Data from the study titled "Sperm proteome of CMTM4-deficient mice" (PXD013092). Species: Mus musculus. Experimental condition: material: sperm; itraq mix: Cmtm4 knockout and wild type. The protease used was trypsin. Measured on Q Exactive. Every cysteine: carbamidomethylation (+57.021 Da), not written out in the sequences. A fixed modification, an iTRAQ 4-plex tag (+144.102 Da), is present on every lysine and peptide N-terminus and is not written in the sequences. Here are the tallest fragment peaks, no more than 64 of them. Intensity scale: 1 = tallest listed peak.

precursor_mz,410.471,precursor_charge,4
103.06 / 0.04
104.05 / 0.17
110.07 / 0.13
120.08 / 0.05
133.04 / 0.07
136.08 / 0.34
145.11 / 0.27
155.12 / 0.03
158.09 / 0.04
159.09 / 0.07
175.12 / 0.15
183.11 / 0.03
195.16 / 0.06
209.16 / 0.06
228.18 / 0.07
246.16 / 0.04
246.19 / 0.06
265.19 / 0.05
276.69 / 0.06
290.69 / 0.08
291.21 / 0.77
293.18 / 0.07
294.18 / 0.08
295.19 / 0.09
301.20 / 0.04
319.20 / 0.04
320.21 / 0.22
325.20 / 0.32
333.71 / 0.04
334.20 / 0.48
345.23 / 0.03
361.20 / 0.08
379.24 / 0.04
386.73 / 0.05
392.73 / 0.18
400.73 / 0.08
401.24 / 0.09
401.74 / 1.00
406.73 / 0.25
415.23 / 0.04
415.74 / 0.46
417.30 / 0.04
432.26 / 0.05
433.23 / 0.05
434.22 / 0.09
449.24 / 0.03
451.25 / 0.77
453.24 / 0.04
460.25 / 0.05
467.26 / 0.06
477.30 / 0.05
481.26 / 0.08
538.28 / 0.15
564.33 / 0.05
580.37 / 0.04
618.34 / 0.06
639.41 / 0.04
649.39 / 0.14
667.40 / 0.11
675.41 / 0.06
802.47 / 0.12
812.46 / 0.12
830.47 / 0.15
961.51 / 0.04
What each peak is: {"291.21": "y1 +K", "451.25": "y2 +C", "564.33": "y3 +I", "417.30": "b1 +K", "209.16": "b1^2+", "580.37": "b2 +Y", "290.69": "b2^2+", "667.40": "b3 +S", "334.20": "b3^2+", "830.47": "b4 +Y", "415.74": "b4^2+", "961.51": "b5 +M", "481.26": "b5^2+", "538.28": "b6^2+ +N", "433.23": "y2-H2O", "434.22": "y2-NH3", "649.39": "b3-H2O", "325.20": "b3-H2O^2+", "812.46": "b4-H2O", "406.73": "b4-H2O^2+", "639.41": "a3", "802.47": "a4", "104.05": "immonium M", "133.04": "immonium C(cam)", "136.08": "immonium Y", "145.11": "tag ion"}
Proposed peptide: KYSYMNICK (high)
PTMs: only the fixed ones | Explained intensity: 60% | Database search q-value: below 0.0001 | From protein: Outer dense fiber protein 1 (Odf1, Q61999) | Location: 151-159 | Organism: Mus musculus | Neutral mass: 1637.855 Da | Order not fixed by the main ion series: none